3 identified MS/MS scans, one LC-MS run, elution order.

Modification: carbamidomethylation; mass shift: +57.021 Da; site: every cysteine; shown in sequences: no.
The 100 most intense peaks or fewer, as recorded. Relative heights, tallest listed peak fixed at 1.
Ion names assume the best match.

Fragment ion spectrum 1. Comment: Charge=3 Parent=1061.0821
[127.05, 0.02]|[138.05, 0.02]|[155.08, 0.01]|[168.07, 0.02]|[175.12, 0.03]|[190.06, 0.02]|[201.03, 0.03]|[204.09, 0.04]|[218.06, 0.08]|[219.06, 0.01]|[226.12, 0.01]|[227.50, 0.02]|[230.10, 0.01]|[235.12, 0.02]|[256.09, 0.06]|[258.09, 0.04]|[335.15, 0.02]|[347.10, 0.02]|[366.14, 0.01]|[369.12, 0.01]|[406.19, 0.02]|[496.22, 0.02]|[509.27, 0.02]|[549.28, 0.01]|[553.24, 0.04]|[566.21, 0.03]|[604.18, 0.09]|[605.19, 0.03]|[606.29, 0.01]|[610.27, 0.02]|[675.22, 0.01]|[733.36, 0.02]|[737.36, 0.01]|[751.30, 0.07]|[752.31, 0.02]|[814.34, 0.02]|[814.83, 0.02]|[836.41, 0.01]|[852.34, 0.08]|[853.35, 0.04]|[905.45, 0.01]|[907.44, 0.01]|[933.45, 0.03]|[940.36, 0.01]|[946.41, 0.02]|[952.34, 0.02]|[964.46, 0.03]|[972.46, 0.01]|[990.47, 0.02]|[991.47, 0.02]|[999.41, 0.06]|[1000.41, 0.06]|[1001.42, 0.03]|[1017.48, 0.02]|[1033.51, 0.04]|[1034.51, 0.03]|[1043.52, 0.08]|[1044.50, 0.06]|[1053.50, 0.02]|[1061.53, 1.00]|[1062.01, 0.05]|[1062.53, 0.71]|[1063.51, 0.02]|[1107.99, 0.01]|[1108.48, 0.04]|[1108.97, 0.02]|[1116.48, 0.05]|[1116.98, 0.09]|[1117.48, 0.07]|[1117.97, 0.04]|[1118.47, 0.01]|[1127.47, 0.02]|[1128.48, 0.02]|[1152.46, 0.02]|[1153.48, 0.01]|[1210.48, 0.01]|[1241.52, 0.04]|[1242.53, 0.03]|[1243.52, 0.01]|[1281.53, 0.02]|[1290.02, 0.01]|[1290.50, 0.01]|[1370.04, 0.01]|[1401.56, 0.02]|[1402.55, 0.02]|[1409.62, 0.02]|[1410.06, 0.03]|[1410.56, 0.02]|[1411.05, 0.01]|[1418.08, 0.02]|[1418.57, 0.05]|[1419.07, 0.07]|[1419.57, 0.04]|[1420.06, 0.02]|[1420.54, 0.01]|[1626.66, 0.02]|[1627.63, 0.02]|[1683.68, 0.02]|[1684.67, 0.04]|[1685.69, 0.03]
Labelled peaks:
175.12,y1 +R
335.15,y2 +C
406.19,y3 +A
566.21,y4 +C
751.30,y6 +GQ
852.34,y7 +T
999.41,y8 +F
1127.47,y9 +Q
1241.52,y10 +N
1401.56,y11 +C
1626.66,y13 +PQ
1683.68,y14 +G
1116.48,y19++
1418.08,y24++
218.06,b2 +GC
347.10,b3 +E
604.18,b5 +PC
675.22,b6 +A
190.06,a2
549.28,internal PHNSL
219.06,b2 13C
605.19,b5 13C
752.31,y6 13C
853.35,y7 13C
1000.41,y8 13C
1001.42,y8 13C2
1116.98,y19++ 13C
1117.48,y19++ 13C2
1128.48,y9 13C
1242.53,y10 13C
1243.52,y10 13C2
1402.55,y11 13C
1418.57,y24++ 13C
1419.07,y24++ 13C2
1419.57,y24++ 13C3
First choice: GCEPCACDPHNSLGPQCNQFTGQCACR [firm]

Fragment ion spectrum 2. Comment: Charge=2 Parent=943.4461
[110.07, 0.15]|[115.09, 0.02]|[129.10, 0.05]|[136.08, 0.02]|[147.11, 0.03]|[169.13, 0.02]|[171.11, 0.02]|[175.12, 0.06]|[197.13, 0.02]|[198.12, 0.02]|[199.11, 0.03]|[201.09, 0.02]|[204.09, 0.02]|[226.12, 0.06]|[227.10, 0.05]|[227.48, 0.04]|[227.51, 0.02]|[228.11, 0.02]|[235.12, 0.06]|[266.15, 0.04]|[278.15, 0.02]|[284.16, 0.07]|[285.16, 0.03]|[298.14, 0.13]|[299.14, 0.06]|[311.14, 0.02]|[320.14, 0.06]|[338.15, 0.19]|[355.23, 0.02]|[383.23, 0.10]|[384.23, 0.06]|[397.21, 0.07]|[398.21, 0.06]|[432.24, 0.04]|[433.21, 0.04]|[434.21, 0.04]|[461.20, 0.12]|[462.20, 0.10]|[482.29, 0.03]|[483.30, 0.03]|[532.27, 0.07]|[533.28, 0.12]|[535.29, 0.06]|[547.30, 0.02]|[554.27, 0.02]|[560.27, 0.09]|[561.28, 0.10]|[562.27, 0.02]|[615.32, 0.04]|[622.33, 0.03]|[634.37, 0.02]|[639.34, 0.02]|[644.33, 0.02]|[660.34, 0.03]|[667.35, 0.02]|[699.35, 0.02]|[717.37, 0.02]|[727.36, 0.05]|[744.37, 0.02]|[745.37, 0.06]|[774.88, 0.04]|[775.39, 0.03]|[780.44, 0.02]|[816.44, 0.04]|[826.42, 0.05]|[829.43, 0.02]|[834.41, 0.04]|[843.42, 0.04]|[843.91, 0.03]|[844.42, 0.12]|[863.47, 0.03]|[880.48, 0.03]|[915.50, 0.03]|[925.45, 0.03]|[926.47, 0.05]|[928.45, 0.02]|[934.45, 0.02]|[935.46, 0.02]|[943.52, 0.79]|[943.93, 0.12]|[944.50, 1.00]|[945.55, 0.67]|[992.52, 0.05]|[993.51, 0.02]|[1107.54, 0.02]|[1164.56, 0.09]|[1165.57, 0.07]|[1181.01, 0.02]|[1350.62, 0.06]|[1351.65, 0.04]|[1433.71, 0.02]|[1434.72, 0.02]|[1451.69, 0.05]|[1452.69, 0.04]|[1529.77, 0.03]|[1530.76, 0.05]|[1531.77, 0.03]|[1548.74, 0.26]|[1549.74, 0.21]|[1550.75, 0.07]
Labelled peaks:
175.12,y1 +R
622.33,y5
863.47,y7 +QL
992.52,y8 +E
1107.54,y9 +D
554.27,y9++
1164.56,y10 +G
1350.62,y11 +W
1451.69,y12 +T
1548.74,y13 +P
774.88,y13++
843.42,y14++ +H
201.09,b2 +AE
338.15,b3 +H
1433.71,y12-H2O
1530.76,y13-H2O
834.41,y14-H2O++
320.14,b3-H2O
934.45,p-H2O++
110.07,Imm-H
775.39,y13++ 13C
843.91,y14++ 13C
1165.57,y10 13C
1434.72,y12-H2O 13C
1452.69,y12 13C
1531.77,y13-H2O 13C
1549.74,y13 13C
1550.75,y13 13C2
First choice: AEHPTWGDEQLFQTAR [firm]

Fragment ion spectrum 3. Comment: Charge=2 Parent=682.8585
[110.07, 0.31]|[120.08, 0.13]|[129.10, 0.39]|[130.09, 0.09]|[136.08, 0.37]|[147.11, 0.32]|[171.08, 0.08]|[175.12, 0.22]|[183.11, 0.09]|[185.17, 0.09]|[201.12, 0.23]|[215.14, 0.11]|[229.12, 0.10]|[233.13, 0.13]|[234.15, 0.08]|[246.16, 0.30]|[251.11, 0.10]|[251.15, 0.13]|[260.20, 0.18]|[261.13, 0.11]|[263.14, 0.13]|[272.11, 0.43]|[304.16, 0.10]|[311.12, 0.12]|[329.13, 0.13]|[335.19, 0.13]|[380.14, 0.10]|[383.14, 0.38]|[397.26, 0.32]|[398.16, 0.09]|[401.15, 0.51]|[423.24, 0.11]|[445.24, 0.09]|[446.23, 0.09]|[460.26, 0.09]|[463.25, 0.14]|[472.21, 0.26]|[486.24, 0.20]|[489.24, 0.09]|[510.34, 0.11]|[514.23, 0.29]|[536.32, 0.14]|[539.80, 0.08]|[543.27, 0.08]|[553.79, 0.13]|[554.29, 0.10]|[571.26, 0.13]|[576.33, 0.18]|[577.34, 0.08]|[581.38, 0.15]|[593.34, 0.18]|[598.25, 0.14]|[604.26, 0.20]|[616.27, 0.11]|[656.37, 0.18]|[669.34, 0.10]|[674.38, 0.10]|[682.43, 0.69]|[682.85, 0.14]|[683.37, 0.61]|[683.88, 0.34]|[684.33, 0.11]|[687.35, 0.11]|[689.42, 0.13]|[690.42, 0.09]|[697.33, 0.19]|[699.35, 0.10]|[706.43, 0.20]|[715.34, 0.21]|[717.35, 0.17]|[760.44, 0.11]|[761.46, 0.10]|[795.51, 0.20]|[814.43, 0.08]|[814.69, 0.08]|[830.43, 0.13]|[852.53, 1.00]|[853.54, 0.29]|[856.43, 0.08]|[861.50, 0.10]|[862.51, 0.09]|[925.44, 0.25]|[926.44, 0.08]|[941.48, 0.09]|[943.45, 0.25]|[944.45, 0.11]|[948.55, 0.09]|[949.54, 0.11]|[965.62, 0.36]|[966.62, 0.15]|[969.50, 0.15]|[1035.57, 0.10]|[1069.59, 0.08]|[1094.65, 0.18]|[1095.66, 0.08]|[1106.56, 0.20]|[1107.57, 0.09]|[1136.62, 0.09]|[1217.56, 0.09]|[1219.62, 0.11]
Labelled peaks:
147.11,y1 +K
234.15,y2 +S
335.19,y3 +T
463.25,y4 +Q
576.33,y5 +I
689.42,y6 +L
760.44,y7 +A
861.50,y8 +T
948.55,y9 +S
1035.57,y10 +S
1136.62,y11 +T
229.12,b2 +EV
129.10,y1-H2O
130.09,y1-NH3
445.24,y4-H2O
446.23,y4-NH3
201.12,a2
577.34,y5 13C
690.42,y6 13C
First choice: EVTSSTALIQTSK [good]

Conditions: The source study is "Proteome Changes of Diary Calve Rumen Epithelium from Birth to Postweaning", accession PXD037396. Biological source: Bos taurus. Sample conditions: strain: Holstein; material: rumen epithelium. For digestion, trypsin was used. MS2 spectra: HCD, acquired on Q Exactive HF.